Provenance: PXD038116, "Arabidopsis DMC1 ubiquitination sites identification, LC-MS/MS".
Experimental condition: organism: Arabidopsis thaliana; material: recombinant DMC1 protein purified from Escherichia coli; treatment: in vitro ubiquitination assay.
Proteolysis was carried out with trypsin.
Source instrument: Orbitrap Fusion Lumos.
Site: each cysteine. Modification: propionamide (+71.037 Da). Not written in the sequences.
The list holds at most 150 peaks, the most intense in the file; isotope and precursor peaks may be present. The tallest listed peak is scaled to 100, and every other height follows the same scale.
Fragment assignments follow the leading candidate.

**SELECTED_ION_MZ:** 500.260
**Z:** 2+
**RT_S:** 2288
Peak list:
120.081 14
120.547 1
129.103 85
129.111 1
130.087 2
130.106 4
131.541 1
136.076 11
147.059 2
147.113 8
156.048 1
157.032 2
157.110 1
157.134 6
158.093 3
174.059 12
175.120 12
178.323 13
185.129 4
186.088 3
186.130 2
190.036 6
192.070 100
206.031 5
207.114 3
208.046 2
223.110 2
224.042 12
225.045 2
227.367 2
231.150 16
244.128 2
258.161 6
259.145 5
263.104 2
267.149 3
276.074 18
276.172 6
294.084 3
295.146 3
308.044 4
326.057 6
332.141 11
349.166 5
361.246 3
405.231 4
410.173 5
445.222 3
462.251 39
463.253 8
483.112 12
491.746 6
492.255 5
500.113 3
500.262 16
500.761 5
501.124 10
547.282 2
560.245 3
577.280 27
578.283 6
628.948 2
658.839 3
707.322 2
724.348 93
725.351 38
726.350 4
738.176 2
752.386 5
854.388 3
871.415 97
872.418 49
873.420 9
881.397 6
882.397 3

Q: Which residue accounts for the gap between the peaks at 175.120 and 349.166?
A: The separation is 174.046, consistent with cysteine (C) with propionamide at residue mass 174.046.

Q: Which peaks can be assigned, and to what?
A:
  175.120 y1+
  349.166 y2+
  462.251 y3+
  577.280 y4+
  724.348 y5+
  871.415 y6+
  276.172 b2+
  157.110 y1-H2O+
  158.093 y1-NH3+
  332.141 y2-NH3+
  445.222 y3-NH3+
  707.322 y5-NH3+
  854.388 y6-NH3+
  258.161 b2-H2O+
  259.145 b2-NH3+
  405.231 b3-H2O+
  491.746 precursor-NH3++
  500.262 precursor++
  263.104 internal FD
  267.149 internal FF-CO
  295.146 internal FF
  410.173 internal FFD
  120.081 imm F
  463.253 y3+ iso1
  500.761 precursor++ iso1
  578.283 y4+ iso1
  725.351 y5+ iso1
  726.350 y5+ iso2
  872.418 y6+ iso1
  873.420 y6+ iso2

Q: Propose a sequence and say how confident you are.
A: {"KFFDICR": 0.99}

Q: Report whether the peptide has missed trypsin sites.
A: 1: after K1.

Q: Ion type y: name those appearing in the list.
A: y1, y2, y3, y4, y5 and y6.

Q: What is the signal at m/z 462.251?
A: The ion at m/z 462.251 is y3+, corresponding to the last 3 residues (ICR), charge 1+.